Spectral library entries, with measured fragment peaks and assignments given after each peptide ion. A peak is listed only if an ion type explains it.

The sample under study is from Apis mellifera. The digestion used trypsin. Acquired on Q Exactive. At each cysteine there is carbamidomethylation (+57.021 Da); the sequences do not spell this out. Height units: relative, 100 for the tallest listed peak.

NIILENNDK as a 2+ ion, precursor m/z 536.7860
pk 129.1023 59 [y1-H2O]
pk 130.0863 10 [y1-NH3]
pk 147.1127 18 [y1]
pk 200.1391 100 [a2]
pk 228.1340 28 [b2]
pk 262.1394 3 [y2]
pk 341.2178 4 [b3]
pk 359.1540 3 [y3-NH3]
pk 376.1819 10 [y3]
pk 473.1980 10 [y4-NH3]
pk 490.2242 23 [y4]
pk 601.2562 8 [y5-H2O]
pk 602.2448 6 [y5-NH3]
pk 619.2674 21 [y5]
pk 732.3519 49 [y6]
pk 828.4066 9 [y7-NH3]
pk 845.4376 55 [y7]
Estimated probability: 0.99

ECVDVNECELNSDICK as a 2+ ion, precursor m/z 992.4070
pk 129.1024 16 [y1-H2O]
pk 130.0863 19 [y1-NH3]
pk 147.1131 46 [y1]
pk 272.0697 100 [b2-H2O]
pk 290.0799 61 [b2]
pk 307.1435 53 [y2]
pk 371.1380 66 [b3-H2O]
pk 420.2262 27 [y3]
pk 486.1677 73 [b4-H2O]
pk 504.1763 22 [b4]
pk 622.2869 21 [y5]
pk 736.3257 92 [y6]
pk 849.4168 33 [y7]
pk 978.4493 35 [y8]
pk 1138.4768 33 [y9]
Estimated probability: 0.99

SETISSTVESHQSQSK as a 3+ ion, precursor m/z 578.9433
pk 129.1024 100 [y1-H2O]
pk 130.0864 21 [y1-NH3]
pk 147.1129 29 [y1]
pk 189.0871 79 [a2]
pk 199.0706 7 [b2-H2O]
pk 217.0819 69 [b2]
pk 234.1445 19 [y2]
pk 300.1188 37 [b3-H2O]
pk 318.1284 21 [b3]
pk 449.2351 28 [y4]
pk 560.2656 15 [y5-NH3]
pk 577.2921 15 [y5]
pk 714.3527 33 [y6]
pk 801.3823 41 [y7]
pk 912.4167 23 [y8-H2O]
pk 913.4037 12 [y8-NH3]
pk 930.4222 82 [y8]
pk 1029.4885 47 [y9]
pk 1112.5341 13 [y10-H2O]
pk 1130.5435 15 [y10]
pk 1304.6069 96 [y12]
Estimated probability: 0.99

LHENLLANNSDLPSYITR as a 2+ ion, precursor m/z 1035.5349
pk 110.0714 35 [Imm-H]
pk 136.0755 15 [Imm-Y]
pk 175.1195 14 [y1]
pk 223.1552 9 [a2]
pk 251.1501 68 [b2]
pk 267.1078 9 [int. HE]
pk 380.1924 18 [b3]
pk 494.2354 33 [b4]
pk 579.3218 10 [a5]
pk 607.3184 50 [b5]
pk 736.3983 73 [y6]
pk 791.4261 14 [b7]
pk 849.4850 100 [y7]
pk 1279.6123 27 [y11]
pk 1350.6760 83 [y12]
pk 1463.7227 65 [y13]
Estimated probability: 0.99

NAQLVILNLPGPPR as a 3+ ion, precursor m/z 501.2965
pk 127.0864 3 [int. PG-CO]
pk 155.0818 4 [int. PG]
pk 158.0923 7 [a2]
pk 175.1191 15 [y1]
pk 185.1645 3 [int. LV-CO]
pk 186.0863 2 [b2]
pk 199.1802 6 [int. IL-CO]
pk 200.1385 3 [int. LN-CO]
pk 213.1597 2 [int. LV]
pk 227.1751 2 [int. IL]
pk 228.1338 6 [int. LN]
pk 242.1479 3 [int. QL]
pk 272.1746 2 [y2]
pk 314.1451 11 [b3]
pk 341.2179 3 [int. QLV]
pk 352.1970 4 [y3-NH3]
pk 369.2212 4 [y3]
pk 410.2072 2 [b4-NH3]
pk 426.2473 14 [y4]
pk 427.2327 10 [b4]
pk 498.2995 3 [a5]
pk 506.2714 3 [y5-NH3]
pk 509.2684 4 [b5-NH3]
pk 523.2980 100 [y5]
pk 526.2950 13 [b5]
pk 636.3838 2 [y6]
pk 639.3751 3 [b6]
pk 750.4179 3 [y7]
Estimated probability: 0.90